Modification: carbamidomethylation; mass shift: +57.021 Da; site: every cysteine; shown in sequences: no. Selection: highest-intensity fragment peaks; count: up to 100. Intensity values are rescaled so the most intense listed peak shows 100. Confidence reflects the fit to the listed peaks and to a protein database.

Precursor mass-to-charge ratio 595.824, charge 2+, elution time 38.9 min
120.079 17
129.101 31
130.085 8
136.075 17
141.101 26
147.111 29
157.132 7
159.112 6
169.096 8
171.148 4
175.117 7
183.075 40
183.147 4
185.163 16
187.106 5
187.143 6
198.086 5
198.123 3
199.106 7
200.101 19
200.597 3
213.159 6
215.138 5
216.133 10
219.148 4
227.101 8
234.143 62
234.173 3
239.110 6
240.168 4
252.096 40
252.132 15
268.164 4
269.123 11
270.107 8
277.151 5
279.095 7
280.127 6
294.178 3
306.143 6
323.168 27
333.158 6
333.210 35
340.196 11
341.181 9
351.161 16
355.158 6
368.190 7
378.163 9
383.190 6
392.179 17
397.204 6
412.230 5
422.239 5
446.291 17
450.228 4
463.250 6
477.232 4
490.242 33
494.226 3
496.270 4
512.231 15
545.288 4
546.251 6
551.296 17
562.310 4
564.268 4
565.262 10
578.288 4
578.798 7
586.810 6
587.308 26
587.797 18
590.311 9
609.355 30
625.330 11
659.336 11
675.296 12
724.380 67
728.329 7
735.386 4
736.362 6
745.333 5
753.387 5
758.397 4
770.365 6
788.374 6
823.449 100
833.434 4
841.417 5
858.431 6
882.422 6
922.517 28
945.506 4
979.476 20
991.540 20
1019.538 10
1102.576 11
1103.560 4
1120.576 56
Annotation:
| m/z | ion |
|---|---|
| 147.111 | y1 |
| 234.143 | y2 |
| 333.210 | y3 |
| 446.291 | y4 |
| 609.355 | y5 |
| 724.380 | y6 |
| 823.449 | y7 |
| 412.230 | y7(2+) |
| 922.517 | y8 |
| 991.540 | y9 |
| 496.270 | y9(2+) |
| 200.101 | b2 |
| 269.123 | b3 |
| 368.190 | b4 |
| 858.431 | b8 |
| 129.101 | y1-H2O |
| 130.085 | y1-NH3 |
| 216.133 | y2-H2O |
| 1102.576 | y10-NH3 |
| 551.296 | y10-H2O(2+) |
| 183.075 | b2-NH3 |
| 252.096 | b3-NH3 |
| 351.161 | b4-NH3 |
| 450.228 | b5-NH3 |
| 564.268 | b6-H2O |
| 565.262 | b6-NH3 |
| 340.196 | a4 |
| 586.810 | precursor-H2O(2+) |
| 587.308 | precursor-NH3(2+) |
| 141.101 | internal-S[-18.0106]V-CO |
| 159.112 | internal-VS-CO |
| 169.096 | internal-S[-18.0106]V |
| 185.163 | internal-LV-CO |
| 187.106 | internal-VS |
| 198.086 | internal-QS[-18.0106] |
| 213.159 | internal-LV |
| 268.164 | internal-S[-18.0106]VV |
| 277.151 | internal-YL |
| 279.095 | internal-DY |
| 378.163 | internal-VDY |
| 383.190 | internal-S[-18.0106]VVD |
| 392.179 | internal-DYL |
| 463.250 | internal-YLVS |
| 477.232 | internal-VVDY |
| 136.075 | Y immonium |
Suggested sequence: AQS[-18.0106]VVDYLVSK (prob. 90%)
Mods: dehydration on S3
Formula: C54H87N13O17
Share of listed intensity explained: 63%
Bond coverage: 9 of 10
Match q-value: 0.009
Order not shown by the fragments: A1-Q2

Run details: Proteins were digested with trypsin. Acquisition: HCD on Orbitrap Exploris 480.